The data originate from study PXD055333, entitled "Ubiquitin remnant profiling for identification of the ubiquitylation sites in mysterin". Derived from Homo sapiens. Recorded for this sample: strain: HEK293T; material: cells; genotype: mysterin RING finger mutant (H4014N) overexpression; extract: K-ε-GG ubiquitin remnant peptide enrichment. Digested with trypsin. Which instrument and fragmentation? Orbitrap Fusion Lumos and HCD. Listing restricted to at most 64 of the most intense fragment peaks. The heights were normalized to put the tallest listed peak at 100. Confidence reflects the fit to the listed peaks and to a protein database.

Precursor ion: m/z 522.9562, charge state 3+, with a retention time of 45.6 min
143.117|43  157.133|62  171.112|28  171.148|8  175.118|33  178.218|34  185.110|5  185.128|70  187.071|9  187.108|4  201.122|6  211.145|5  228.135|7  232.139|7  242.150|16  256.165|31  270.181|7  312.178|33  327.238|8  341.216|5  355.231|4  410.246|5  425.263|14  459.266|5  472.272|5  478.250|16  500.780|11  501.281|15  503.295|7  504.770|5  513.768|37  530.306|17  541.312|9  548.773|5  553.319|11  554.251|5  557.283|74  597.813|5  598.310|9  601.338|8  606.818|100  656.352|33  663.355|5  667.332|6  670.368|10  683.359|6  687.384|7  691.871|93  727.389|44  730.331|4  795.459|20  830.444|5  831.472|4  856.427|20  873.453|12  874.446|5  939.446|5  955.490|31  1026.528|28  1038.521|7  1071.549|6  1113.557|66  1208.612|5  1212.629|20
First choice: LAAVVSAC(cam)K(gg)QLHR
Probability: 0.99
Modified residues: carbamidomethylation on C8 and a diglycine remnant of ubiquitin on K9 | Formula: C66H115N23O19S | Calculated mass: 1565.8460 Da | Share of listed intensity explained: 78% | From protein: DNA-dependent protein kinase catalytic subunit (PRKDC, P78527) | Taxon: Homo sapiens | Neutral mass: 1565.847 Da | Order not shown by the fragments: none
Peak assignments:
- 143.117: int AV-28
- 157.133: a2
- 171.112: int AV
- 175.118: y1
- 185.128: b2
- 187.108: int VS
- 242.150: int QL
- 256.165: b3
- 270.181: int AVV
- 312.178: y2
- 327.238: a4
- 341.216: int AAVV
- 355.231: b4
- 425.263: y3
- 478.250: y6^2
- 513.768: y7^2
- 548.773: y8-17^2
- 553.319: y4
- 557.283: y8^2
- 597.813: y9-18^2
- 598.310: y9-17^2
- 606.818: y9^2
- 656.352: y10^2
- 683.359: y11-17^2
- 691.871: y11^2
- 727.389: y12^2
- 795.459: y5
- 955.490: y6
- 1026.528: y7
- 1113.557: y8
- 1212.629: y9